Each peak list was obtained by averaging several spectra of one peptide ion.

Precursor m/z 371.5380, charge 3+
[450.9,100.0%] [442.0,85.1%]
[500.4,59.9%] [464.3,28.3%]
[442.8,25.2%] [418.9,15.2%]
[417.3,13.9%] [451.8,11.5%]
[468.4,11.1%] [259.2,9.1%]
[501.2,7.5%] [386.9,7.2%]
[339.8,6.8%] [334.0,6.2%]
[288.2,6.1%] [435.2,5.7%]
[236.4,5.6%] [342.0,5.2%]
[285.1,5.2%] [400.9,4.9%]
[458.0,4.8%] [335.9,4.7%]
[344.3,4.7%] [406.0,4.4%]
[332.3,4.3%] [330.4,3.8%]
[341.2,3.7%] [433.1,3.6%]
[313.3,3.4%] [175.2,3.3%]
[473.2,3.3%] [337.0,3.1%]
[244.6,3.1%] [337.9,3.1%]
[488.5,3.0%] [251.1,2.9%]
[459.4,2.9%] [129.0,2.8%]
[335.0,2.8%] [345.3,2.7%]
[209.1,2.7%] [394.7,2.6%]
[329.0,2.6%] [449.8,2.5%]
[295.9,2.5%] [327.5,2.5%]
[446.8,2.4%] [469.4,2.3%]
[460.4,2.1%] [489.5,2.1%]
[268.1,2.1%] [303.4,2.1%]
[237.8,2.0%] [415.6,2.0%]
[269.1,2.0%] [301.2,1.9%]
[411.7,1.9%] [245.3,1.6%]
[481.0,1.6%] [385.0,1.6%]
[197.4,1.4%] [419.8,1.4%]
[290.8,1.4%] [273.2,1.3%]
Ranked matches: {"IVQM[Oxidation]HANKR": "99%"}
Modified residues: oxidation on M4 | Elemental formula: C46H81N17O13S | Monoisotopic mass: 1111.5920 Da | Intensity explained: 34% | Backbone bonds with an ion: 5 of 8 | Source protein: Elongation factor G (fusA, P0A6M8) | Position in protein: 363-371
Fragment assignments:
175.2: y1
341.2: b3
417.3: y3
450.9: y7^2
500.4: y8^2

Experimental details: Organism of origin: Escherichia coli. The data were collected using CID fragmentation. Low-resolution MS/MS; allow 0.5 m/z on fragment masses.